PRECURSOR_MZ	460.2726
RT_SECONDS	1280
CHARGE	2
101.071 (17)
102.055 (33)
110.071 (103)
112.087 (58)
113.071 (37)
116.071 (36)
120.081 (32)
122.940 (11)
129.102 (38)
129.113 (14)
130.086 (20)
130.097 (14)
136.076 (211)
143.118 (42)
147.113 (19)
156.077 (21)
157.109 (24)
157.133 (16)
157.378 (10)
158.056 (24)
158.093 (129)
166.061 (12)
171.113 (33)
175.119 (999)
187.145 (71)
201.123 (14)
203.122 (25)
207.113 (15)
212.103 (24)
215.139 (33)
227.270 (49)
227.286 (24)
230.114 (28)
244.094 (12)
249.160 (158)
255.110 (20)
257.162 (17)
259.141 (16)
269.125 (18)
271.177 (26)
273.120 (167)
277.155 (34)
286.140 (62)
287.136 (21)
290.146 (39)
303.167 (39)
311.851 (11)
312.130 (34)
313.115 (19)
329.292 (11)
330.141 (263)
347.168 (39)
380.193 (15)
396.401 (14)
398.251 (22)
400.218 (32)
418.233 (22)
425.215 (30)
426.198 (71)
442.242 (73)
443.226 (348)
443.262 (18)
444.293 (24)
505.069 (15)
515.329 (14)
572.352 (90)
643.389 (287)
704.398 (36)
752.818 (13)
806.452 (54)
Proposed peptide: LYAGAGIVR
Match probability: 99%
Modified residues: none
Formula: C42H70N12O11
Theoretical neutral mass: 918.5287 Da
Matched intensity: 50%
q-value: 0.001
Observed mass: 918.531 Da
Order taken from the database: G6-V8
Peak assignments:
| m/z | ion |
|---|---|
| 175.119 | y1 +R |
| 444.293 | y4 +GIV |
| 515.329 | y5 +A |
| 572.352 | y6 +G |
| 643.389 | y7 +A |
| 806.452 | y8 +Y |
| 277.155 | b2 +LY |
| 157.109 | y1-H2O |
| 158.093 | y1-NH3 |
| 257.162 | y2-NH3 |
| 259.141 | b2-H2O |
| 249.160 | a2 |
| 143.118 | internal-GI-CO |
| 171.113 | internal-GI |
| 112.087 | imm(R-NH3) |
| 129.113 | imm(R) |
| 136.076 | imm(Y) |

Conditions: Peptides were generated by digestion with trypsin. Precursors were fragmented using HCD.